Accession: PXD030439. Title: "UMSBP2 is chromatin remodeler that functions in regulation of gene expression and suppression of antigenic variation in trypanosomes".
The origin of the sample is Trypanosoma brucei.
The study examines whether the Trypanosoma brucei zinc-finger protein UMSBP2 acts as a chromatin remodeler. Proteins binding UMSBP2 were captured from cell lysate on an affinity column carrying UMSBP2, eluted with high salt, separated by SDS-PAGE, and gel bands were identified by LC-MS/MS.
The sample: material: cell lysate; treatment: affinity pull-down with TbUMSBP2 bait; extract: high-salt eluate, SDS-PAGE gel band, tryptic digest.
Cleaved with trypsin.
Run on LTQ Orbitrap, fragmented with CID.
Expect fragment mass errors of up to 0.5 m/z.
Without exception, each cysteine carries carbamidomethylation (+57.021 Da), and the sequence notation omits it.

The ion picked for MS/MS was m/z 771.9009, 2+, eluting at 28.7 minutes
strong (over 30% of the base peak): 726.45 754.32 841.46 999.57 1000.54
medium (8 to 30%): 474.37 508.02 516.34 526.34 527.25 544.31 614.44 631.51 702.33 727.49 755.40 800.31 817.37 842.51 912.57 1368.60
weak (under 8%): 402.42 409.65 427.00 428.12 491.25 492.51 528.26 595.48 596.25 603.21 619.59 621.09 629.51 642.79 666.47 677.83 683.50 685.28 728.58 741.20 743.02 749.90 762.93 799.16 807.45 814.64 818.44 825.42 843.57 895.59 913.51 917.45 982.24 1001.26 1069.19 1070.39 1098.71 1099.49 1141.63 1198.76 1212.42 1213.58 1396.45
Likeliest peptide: STAANVSADPLNNLR
ID confidence: 99%
Mods: none | Calculated mass: 1541.7798 Da | Error: +4.8 ppm | Backbone bonds with an ion: 9 of 14 | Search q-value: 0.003 | Protein match: Ribosome production factor 2 homolog (Tb07.8P12.350, Q57U27) | Protein positions: 288-302 | Taxon: Trypanosoma brucei | Measured neutral mass: 1541.787 Da | Residues whose order the peaks leave open: S1-N5, N13-L14
Fragment matches:
y3 402.42
y4 516.34
y5 629.51
y6 726.45
y7 841.46
y8 912.57
y9 999.57
y10 1098.71
b6 544.31
b7 631.51
b8 702.33
b9 817.37
b12 1141.63
b14 1368.60
y8-NH3 895.59
b5-NH3 428.12
b6-H2O 526.34
b6-NH3 527.25
b7-NH3 614.44
b8-NH3 685.28
b9-NH3 800.31
prec-H2O++ 762.93
b6-NH3 M+1 528.26
y6 M+1 727.49
b9 M+1 818.44
y7 M+1 842.51
y8 M+1 913.51
y9 M+1 1000.54